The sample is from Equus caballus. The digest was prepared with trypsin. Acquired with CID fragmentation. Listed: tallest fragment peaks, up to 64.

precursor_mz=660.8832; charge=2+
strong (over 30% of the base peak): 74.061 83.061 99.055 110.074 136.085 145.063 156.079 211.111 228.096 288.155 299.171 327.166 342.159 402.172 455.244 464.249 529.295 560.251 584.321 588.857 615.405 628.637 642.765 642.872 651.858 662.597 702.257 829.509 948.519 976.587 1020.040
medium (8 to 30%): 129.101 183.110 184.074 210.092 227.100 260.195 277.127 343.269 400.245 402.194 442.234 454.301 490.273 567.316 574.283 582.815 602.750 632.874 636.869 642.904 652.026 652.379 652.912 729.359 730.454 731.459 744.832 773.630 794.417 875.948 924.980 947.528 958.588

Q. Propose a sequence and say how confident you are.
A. GSTVFVDKLNIK (high)

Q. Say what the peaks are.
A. 74.061 T immonium; 145.063 b2; 228.096 b3-H2O; 260.195 y2; 327.166 b4-H2O; 588.857 y10++; 652.379 p-NH3++; 730.454 y6; 829.509 y7; 947.528 b9; 958.588 y8-H2O; 976.587 y8

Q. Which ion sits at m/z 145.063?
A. Ion: b2. m/z: 145.063. Corresponds to the first 2 residues (GS), charge 1+.

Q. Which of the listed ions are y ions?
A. y2, y6, y7, y8 and y10.

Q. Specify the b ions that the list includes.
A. b2 and b9.